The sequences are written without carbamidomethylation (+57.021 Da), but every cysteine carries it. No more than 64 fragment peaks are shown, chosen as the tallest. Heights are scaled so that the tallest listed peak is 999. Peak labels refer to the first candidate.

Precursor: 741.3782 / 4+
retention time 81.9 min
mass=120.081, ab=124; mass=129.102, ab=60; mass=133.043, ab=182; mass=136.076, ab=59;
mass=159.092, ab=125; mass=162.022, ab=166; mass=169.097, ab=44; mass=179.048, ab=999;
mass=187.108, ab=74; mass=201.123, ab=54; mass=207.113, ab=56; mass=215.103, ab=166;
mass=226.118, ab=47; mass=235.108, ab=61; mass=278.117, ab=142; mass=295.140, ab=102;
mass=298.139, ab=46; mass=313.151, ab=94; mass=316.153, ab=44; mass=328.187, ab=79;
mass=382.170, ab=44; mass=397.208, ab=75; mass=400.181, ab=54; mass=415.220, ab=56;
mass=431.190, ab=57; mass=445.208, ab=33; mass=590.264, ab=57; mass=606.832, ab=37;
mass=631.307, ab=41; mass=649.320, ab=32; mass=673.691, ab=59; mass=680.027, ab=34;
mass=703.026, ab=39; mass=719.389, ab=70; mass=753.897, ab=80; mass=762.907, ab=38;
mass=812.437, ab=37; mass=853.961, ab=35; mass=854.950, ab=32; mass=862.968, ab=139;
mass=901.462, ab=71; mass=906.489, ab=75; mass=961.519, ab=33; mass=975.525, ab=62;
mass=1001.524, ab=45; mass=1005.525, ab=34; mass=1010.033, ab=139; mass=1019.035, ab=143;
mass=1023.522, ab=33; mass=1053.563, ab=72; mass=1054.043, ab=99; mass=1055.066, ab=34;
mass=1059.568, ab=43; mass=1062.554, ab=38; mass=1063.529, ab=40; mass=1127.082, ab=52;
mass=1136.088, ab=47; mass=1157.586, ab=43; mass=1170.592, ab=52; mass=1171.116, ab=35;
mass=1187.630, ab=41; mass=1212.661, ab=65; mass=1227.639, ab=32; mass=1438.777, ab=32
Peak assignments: y1 +C at 179.048; y2 +V at 278.117; y5 +PQS at 590.264; y17++ at 901.462; y19++ +SL at 1001.524; y22++ +PSQ at 1157.586; b2 +VD at 215.103; b3 +L at 328.187; b4 +S at 415.220; b6 +FS at 649.320; b4-H2O at 397.208; b6-H2O at 631.307; a2 at 187.108; internal PSQ-H2O at 295.140; internal DLS-H2O at 298.139; internal PSQ at 313.151; internal DLS at 316.153; internal SPSQ at 400.181; immonium F at 120.081; immonium C(cam) at 133.043
Putative IDs: {"VDLSFSPSQSLPASHAHLRVTAAPQSVC": 0.90}
Modifications: only the fixed ones; Molecular formula: C128H204N38O41S; Monoisotopic mass: 2961.4767 Da; Precursor error: +2.4 ppm; Matched intensity: 49%; Source protein: Alpha-2-macroglobulin (A2M, P01023); Location: 568-595; Protein's organism: Homo sapiens; Peptide ends: one end was not made by the enzyme; Order taken from the database: V1-D2, F5-S6, P7-Q9, S10-L11, P12-A23, P24-S26

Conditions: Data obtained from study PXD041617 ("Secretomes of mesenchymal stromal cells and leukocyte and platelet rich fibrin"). The origin of the sample is Homo sapiens. The sample: material: L-PRF conditioned medium; extract: conditioned medium, 3 kDa ultrafiltration. Cleaved with trypsin. Note that the data were acquired on LTQ Orbitrap Elite with HCD fragmentation.